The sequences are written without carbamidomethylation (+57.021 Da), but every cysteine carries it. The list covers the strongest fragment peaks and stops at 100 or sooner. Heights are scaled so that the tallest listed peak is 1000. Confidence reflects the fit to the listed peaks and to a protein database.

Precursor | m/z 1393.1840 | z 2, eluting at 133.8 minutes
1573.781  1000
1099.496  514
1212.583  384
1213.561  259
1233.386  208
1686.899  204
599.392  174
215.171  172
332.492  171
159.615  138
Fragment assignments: y5 at 599.392, y14 at 1573.781, y15 +L at 1686.899, b9 at 1099.496, b10 +L at 1212.583
Peptide: AHCENFNLLLPSCVEDSVTPITLR - 60%
Observed mass: 2784.353 Da

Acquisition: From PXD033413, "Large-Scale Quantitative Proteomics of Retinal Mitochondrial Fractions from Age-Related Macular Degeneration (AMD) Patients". Organism(s): Homo sapiens. Sample details: material: retinal pigment epithelium, organelle-enriched fraction; clinical group: early AMD (Minnesota Grading System stage 2). The proteins were cleaved with trypsin. Instrument: Orbitrap Fusion Lumos.